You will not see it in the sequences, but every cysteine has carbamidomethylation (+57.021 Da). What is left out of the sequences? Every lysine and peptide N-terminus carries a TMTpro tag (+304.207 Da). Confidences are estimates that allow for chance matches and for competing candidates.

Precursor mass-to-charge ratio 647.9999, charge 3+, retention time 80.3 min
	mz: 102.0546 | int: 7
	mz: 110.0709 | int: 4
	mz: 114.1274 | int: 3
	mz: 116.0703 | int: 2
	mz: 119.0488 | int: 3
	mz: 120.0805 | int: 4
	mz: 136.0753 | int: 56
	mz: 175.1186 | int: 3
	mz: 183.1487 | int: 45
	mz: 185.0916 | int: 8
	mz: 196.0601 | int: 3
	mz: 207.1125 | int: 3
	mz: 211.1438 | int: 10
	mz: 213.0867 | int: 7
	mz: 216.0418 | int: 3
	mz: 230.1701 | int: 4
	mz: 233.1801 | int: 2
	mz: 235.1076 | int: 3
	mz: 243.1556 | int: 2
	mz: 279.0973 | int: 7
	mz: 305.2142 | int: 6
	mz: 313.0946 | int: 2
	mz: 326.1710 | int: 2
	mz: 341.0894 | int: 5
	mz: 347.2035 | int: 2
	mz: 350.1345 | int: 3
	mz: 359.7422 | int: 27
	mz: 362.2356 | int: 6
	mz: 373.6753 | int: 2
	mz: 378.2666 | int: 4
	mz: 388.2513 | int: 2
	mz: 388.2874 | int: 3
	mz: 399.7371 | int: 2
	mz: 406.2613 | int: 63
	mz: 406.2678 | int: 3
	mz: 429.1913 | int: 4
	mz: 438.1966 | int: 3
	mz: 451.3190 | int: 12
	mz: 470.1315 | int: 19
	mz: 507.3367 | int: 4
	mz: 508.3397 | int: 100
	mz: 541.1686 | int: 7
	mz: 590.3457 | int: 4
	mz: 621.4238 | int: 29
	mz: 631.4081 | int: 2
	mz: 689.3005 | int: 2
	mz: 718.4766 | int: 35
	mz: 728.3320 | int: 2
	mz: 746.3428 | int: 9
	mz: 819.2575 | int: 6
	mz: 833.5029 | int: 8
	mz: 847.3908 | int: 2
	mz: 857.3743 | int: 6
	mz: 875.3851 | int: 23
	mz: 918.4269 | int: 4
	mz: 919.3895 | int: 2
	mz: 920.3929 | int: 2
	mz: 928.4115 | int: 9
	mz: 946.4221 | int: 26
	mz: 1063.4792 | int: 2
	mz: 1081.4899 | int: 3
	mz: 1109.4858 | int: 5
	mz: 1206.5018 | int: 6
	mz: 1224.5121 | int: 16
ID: TPY[Phospho]EAYDPIGK
Confidence: very strong
Cleavages seen: 9 of 10
Source protein: Kin of IRRE-like protein 1 (KIRREL1, Q96J84)
Order not shown by the fragments: P2-Y3
Marked peaks:
	mz: 102.0546 | int: 7 | annotation: immonium E
	mz: 110.0709 | int: 4 | annotation: ?
	mz: 114.1274 | int: 3 | annotation: ?
	mz: 116.0703 | int: 2 | annotation: ?
	mz: 119.0488 | int: 3 | annotation: ?
	mz: 120.0805 | int: 4 | annotation: ?
	mz: 136.0753 | int: 56 | annotation: immonium Y
	mz: 175.1186 | int: 3 | annotation: ?
	mz: 183.1487 | int: 45 | annotation: int(PI-CO)
	mz: 185.0916 | int: 8 | annotation: int(DP-CO)
	mz: 196.0601 | int: 3 | annotation: ?
	mz: 207.1125 | int: 3 | annotation: int(AY-CO)
	mz: 211.1438 | int: 10 | annotation: int(PI)
	mz: 213.0867 | int: 7 | annotation: int(DP)
	mz: 216.0418 | int: 3 | annotation: immonium Y(ph)
	mz: 230.1701 | int: 4 | annotation: ?
	mz: 233.1801 | int: 2 | annotation: ?
	mz: 235.1076 | int: 3 | annotation: int(AY)
	mz: 243.1556 | int: 2 | annotation: ?
	mz: 279.0973 | int: 7 | annotation: int(YD)
	mz: 305.2142 | int: 6 | annotation: tag ion
	mz: 313.0946 | int: 2 | annotation: int(PY[Phospho]-CO)
	mz: 326.1710 | int: 2 | annotation: int(DPI)
	mz: 341.0894 | int: 5 | annotation: int(PY[Phospho])
	mz: 347.2035 | int: 2 | annotation: ?
	mz: 350.1345 | int: 3 | annotation: int(AYD)
	mz: 359.7422 | int: 27 | annotation: y4(2+)
	mz: 362.2356 | int: 6 | annotation: ?
	mz: 373.6753 | int: 2 | annotation: ?
	mz: 378.2666 | int: 4 | annotation: a1
	mz: 388.2513 | int: 2 | annotation: ?
	mz: 388.2874 | int: 3 | annotation: ?
	mz: 399.7371 | int: 2 | annotation: ?
	mz: 406.2613 | int: 63 | annotation: b1
	mz: 406.2678 | int: 3 | annotation: ?
	mz: 429.1913 | int: 4 | annotation: ?
	mz: 438.1966 | int: 3 | annotation: ?
	mz: 451.3190 | int: 12 | annotation: y1
	mz: 470.1315 | int: 19 | annotation: int(PY[Phospho]E)
	mz: 507.3367 | int: 4 | annotation: ?
	mz: 508.3397 | int: 100 | annotation: y2
	mz: 541.1686 | int: 7 | annotation: int(PY[Phospho]EA)
	mz: 590.3457 | int: 4 | annotation: ?
	mz: 621.4238 | int: 29 | annotation: y3
	mz: 631.4081 | int: 2 | annotation: ?
	mz: 689.3005 | int: 2 | annotation: ?
	mz: 718.4766 | int: 35 | annotation: y4
	mz: 728.3320 | int: 2 | annotation: b3-H2O
	mz: 746.3428 | int: 9 | annotation: b3
	mz: 819.2575 | int: 6 | annotation: int(PY[Phospho]EAYD)
	mz: 833.5029 | int: 8 | annotation: y5
	mz: 847.3908 | int: 2 | annotation: a4
	mz: 857.3743 | int: 6 | annotation: b4-H2O
	mz: 875.3851 | int: 23 | annotation: b4
	mz: 918.4269 | int: 4 | annotation: a5
	mz: 919.3895 | int: 2 | annotation: ?
	mz: 920.3929 | int: 2 | annotation: ?
	mz: 928.4115 | int: 9 | annotation: b5-H2O
	mz: 946.4221 | int: 26 | annotation: b5
	mz: 1063.4792 | int: 2 | annotation: ?
	mz: 1081.4899 | int: 3 | annotation: a6
	mz: 1109.4858 | int: 5 | annotation: b6
	mz: 1206.5018 | int: 6 | annotation: b7-H2O
	mz: 1224.5121 | int: 16 | annotation: b7

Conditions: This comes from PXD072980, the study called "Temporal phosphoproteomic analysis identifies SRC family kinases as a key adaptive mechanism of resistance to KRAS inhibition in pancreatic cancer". The sample analysed here came from Homo sapiens. The protease here was trypsin. Measured on Orbitrap Exploris 480 (HCD).